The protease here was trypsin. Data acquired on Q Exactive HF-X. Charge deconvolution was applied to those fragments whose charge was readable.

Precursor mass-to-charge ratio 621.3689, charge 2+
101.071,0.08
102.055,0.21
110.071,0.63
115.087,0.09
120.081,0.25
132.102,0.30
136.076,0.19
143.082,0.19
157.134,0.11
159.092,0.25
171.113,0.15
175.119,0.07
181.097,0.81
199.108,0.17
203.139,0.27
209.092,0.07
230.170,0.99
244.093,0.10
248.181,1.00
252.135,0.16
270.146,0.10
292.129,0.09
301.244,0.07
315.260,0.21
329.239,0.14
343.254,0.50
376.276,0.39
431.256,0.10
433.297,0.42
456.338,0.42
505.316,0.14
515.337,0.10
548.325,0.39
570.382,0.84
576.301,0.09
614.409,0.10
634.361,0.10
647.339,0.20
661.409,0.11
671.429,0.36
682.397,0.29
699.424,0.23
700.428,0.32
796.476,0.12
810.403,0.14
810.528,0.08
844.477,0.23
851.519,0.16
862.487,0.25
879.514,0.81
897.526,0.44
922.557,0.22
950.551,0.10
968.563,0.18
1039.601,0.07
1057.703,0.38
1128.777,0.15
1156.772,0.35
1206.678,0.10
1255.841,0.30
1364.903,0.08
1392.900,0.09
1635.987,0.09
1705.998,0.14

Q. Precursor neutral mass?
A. It is 1240.723 Da, since (m/z − 1.00728) × 2 gives that value.

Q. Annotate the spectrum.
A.
132.102 → y1+ +I
203.139 → y2+ +A
343.254 → b1+ +[TMT6plex]-I
456.338 → b2+ +I
570.382 → b3+ +N
699.424 → b4+ +E
796.476 → b5+ +P
897.526 → b6+ +T
968.563 → b7+ +A
1039.601 → b8+ +A
682.397 → b4-NH3+
879.514 → b6-H2O+
950.551 → b7-H2O+
315.260 → a1+
671.429 → a4+
252.135 → internal PTA-H2O
270.146 → internal PTA
102.055 → E immonium
230.170 → whole tag

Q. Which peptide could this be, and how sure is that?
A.
  [TMT6plex]-IINEPTAAAI, very high, 99%